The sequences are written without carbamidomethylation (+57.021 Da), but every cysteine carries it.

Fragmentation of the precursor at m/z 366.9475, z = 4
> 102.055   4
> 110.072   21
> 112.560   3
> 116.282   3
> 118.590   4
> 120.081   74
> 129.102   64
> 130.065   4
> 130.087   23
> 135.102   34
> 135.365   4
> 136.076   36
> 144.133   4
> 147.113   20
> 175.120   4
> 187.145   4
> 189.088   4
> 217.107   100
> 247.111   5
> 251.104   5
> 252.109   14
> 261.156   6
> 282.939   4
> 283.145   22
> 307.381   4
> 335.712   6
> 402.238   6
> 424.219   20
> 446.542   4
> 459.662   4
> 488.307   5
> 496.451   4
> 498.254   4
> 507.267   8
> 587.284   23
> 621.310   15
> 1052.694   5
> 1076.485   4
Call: unassigned

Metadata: The study profiles the whole proteomes of 7 Helicobacter pylori strains by LC-MS/MS. It searches the data against a non-redundant tryptic peptide database built from 52 sequenced H. pylori genomes, so that strains without a sequenced genome can also be analysed. Strains are clustered by proteome profile and compared with genome-based clustering, and phosphorylation sites are identified. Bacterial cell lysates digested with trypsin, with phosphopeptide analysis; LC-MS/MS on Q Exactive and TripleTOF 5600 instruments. Conditions of this sample: organism: Helicobacter pylori. Digest: trypsin.